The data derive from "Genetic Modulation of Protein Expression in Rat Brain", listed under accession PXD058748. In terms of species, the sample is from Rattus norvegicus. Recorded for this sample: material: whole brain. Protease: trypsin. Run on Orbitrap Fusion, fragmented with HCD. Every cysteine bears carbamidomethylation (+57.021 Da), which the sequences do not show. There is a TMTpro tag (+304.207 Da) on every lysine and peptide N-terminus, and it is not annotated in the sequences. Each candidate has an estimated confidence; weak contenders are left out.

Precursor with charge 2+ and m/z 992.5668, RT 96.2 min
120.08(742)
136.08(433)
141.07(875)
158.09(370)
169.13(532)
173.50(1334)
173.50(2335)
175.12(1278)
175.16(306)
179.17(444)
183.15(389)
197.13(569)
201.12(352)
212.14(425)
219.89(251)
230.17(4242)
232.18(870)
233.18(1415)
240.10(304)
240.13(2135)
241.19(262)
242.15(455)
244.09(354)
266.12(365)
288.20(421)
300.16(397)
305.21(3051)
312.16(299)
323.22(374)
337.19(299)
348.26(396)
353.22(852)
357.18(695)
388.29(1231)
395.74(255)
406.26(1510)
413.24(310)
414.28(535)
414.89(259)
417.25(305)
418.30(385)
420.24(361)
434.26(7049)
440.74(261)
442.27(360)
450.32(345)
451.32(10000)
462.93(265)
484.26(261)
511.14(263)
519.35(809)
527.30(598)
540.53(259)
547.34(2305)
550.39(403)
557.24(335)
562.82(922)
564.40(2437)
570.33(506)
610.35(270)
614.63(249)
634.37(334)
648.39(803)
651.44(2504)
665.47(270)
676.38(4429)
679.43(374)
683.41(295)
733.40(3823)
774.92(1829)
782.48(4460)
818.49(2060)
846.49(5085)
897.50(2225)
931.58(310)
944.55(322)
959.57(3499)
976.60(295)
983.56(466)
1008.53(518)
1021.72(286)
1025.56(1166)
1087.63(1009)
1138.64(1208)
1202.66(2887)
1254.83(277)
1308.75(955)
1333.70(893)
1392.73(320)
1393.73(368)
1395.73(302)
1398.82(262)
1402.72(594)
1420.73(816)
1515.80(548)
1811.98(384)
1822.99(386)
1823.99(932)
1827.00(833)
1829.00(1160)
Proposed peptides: {"ELEGLLQDMSIK": 0.99}
Monoisotopic mass: 1983.1208 Da
Share of listed intensity explained: 64%
Bonds covered: 11 of 11
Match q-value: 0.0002
From protein: MIA SH3 domain ER export factor 3 (Mia3, A0ABK0LMS4)
Precursor neutral mass: 1983.119 Da
Order not fixed by the main ion series: none
Peak labels:
mz,ion
451.32,y1
564.40,y2
651.44,y3
782.48,y4
897.50,y5
1025.56,y6
1138.64,y7
1308.75,y9
434.26,b1
547.34,b2
676.38,b3
733.40,b4
846.49,b5
959.57,b6
1087.63,b7
1202.66,b8
1333.70,b9
1420.73,b10
1008.53,y6-NH3
1402.72,b10-H2O
1515.80,b11-H2O
406.26,a1
519.35,a2
648.39,a3
818.49,a5
931.58,a6
1392.73,a10
983.56,precursor-H2O²⁺
201.12,int SI
242.15,int LQ
244.09,int QD
300.16,int LEG
357.18,int LQD
413.24,int LEGL
305.21,cleaved tag
1393.73,a10 isotope